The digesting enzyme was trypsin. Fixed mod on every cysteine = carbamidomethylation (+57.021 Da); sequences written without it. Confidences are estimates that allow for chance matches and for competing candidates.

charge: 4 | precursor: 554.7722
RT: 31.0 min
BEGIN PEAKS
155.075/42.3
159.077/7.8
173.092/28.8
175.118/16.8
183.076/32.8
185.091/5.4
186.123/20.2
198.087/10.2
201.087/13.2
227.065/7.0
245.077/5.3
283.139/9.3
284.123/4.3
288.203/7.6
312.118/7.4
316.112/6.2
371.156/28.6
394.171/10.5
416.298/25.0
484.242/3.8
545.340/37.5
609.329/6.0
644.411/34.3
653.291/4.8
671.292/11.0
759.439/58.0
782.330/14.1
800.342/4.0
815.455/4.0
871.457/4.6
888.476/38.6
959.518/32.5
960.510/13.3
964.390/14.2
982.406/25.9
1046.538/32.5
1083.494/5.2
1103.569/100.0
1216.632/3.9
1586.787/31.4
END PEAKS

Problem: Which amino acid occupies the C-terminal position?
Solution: Arginine (R)

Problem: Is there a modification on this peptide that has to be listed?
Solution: No modifications to list.

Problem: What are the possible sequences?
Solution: EAEDGKPSGELGSAEDVEKLR (99%)

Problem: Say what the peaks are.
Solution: int SA at 159.077 | a2 at 173.092 | y1 at 175.118 | b2-H2O at 183.076 | int PS at 185.091 | int GK at 186.123 | b2 at 201.087 | int ED-H2O at 227.065 | int ED at 245.077 | y2 at 288.203 | b3-H2O at 312.118 | int AED at 316.112 | int PSGE at 371.156 | y3 at 416.298 | int PSGEL at 484.242 | y4 at 545.340 | y5 at 644.411 | y6 at 759.439 | y7-NH3 at 871.457 | y7 at 888.476 | y8 at 959.518 | b10-H2O at 982.406 | y9 at 1046.538 | y10 at 1103.569 | y15 at 1586.787

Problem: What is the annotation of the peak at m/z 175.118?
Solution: What appears at m/z 175.118 is y1, namely the last residue (R), charge 1+.